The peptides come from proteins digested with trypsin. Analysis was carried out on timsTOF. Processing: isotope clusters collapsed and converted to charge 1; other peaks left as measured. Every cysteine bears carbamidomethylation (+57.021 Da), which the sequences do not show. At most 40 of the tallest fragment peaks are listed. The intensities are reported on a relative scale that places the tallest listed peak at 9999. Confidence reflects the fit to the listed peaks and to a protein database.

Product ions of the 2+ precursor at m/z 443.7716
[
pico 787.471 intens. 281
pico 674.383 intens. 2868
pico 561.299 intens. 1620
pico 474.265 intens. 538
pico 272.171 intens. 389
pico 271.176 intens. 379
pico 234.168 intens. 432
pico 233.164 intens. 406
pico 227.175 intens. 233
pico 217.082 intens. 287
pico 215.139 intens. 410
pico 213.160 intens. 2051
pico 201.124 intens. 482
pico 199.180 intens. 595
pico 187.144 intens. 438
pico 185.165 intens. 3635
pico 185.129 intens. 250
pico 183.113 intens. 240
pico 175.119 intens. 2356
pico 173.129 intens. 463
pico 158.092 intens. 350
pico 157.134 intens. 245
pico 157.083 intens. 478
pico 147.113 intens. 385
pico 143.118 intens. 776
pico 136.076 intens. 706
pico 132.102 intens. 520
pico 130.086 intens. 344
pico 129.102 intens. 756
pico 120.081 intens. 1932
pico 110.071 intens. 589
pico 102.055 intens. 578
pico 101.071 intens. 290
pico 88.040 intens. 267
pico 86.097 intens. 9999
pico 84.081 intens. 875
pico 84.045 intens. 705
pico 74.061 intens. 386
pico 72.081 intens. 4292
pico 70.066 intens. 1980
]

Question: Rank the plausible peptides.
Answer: VLLSALDR
Match confidence: high
Lower-ranked matches: none in contention

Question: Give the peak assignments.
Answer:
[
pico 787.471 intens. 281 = y7
pico 674.383 intens. 2868 = y6
pico 561.299 intens. 1620 = y5
pico 474.265 intens. 538 = y4
pico 272.171 intens. 389 = ?
pico 271.176 intens. 379 = ?
pico 234.168 intens. 432 = ?
pico 233.164 intens. 406 = ?
pico 227.175 intens. 233 = internal LL
pico 217.082 intens. 287 = ?
pico 215.139 intens. 410 = ?
pico 213.160 intens. 2051 = b2
pico 201.124 intens. 482 = internal LS
pico 199.180 intens. 595 = internal LL-CO
pico 187.144 intens. 438 = ?
pico 185.165 intens. 3635 = a2
pico 185.129 intens. 250 = internal AL
pico 183.113 intens. 240 = internal LS-H2O
pico 175.119 intens. 2356 = y1
pico 173.129 intens. 463 = internal LS-CO
pico 158.092 intens. 350 = y1-NH3
pico 157.134 intens. 245 = internal AL-CO
pico 157.083 intens. 478 = ?
pico 147.113 intens. 385 = ?
pico 143.118 intens. 776 = ?
pico 136.076 intens. 706 = ?
pico 132.102 intens. 520 = ?
pico 130.086 intens. 344 = ?
pico 129.102 intens. 756 = ?
pico 120.081 intens. 1932 = ?
pico 110.071 intens. 589 = ?
pico 102.055 intens. 578 = ?
pico 101.071 intens. 290 = ?
pico 88.040 intens. 267 = imm(D)
pico 86.097 intens. 9999 = imm(L/I)
pico 84.081 intens. 875 = ?
pico 84.045 intens. 705 = ?
pico 74.061 intens. 386 = ?
pico 72.081 intens. 4292 = imm(V)
pico 70.066 intens. 1980 = ?
]

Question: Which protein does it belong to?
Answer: C-1-tetrahydrofolate synthase, cytoplasmic (Mthfd1, Q922D8), residues 355 to 362.

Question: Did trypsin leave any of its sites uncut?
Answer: It has none.